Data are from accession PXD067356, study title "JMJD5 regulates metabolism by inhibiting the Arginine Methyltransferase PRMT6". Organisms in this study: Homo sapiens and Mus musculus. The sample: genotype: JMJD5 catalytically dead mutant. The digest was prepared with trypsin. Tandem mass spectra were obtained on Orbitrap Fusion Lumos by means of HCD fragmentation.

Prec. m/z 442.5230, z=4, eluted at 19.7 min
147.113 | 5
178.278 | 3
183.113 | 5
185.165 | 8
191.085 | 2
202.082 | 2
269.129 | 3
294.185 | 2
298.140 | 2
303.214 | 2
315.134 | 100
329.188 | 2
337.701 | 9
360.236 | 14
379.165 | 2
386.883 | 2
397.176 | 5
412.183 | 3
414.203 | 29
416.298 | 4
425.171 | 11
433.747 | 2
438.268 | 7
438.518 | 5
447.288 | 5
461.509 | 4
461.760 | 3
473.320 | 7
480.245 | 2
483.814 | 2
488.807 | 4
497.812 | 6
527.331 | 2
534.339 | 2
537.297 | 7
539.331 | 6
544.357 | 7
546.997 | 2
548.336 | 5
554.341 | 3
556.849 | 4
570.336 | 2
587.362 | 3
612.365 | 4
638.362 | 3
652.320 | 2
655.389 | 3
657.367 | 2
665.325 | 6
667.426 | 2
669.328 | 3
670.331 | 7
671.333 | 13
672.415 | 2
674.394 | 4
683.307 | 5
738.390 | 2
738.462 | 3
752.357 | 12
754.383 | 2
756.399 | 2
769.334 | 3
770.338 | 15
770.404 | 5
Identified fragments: {"147.11": "y1 +K", "303.21": "y2 +R", "416.30": "y3 +I", "544.36": "y4 +Q", "672.42": "y5 +Q", "547.00": "y13^3", "447.29": "b7^2", "497.81": "b8^2 +T", "548.34": "b9^2 +T", "612.37": "b10^2 +Q", "527.33": "y4-17", "655.39": "y5-17", "488.81": "b8-18^2", "539.33": "b9-18^2", "438.27": "precursor-17^4", "438.52": "precursor-17^4+i"}
Interpretation: KRIRPLETTQQIRK [0.99]
Share of listed intensity explained: 17% | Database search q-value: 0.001 | Residues whose order the peaks leave open: R2-E7